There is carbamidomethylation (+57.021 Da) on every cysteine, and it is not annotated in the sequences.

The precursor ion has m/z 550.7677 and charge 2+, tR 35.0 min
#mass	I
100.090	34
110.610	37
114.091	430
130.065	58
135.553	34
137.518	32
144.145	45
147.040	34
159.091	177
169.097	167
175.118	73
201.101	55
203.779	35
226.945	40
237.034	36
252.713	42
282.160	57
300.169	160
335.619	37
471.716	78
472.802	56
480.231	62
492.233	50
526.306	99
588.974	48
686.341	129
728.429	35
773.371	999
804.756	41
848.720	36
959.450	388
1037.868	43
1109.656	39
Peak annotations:
175.118 y1
526.306 y4
686.341 y5
773.371 y6
959.450 y7
480.231 y7(2+)
471.716 y7-17(2+)
114.091 a1
300.169 a2
159.091 immonium W
Match: (+42.01)-VWSCHTLR
Assignment confidence: confident
Modifications: acetylation on the N-terminus; Elemental formula: C48H73N15O13S; Calculated mass: 1099.5233 Da; Mass error: -2.2 ppm; Cleavages seen: 5 of 7; Source protein: NEDD4-like E3 ubiquitin-protein ligase WWP2 (WWP2, O00308); Protein positions: 85-92; Protein's organism: Homo sapiens; Order not shown by the fragments: H5-L7

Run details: Species sampled: Homo sapiens. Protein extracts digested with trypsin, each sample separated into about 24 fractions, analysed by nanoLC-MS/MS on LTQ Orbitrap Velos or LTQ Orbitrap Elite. Proteolysis: trypsin. Peptide fragmentation: HCD.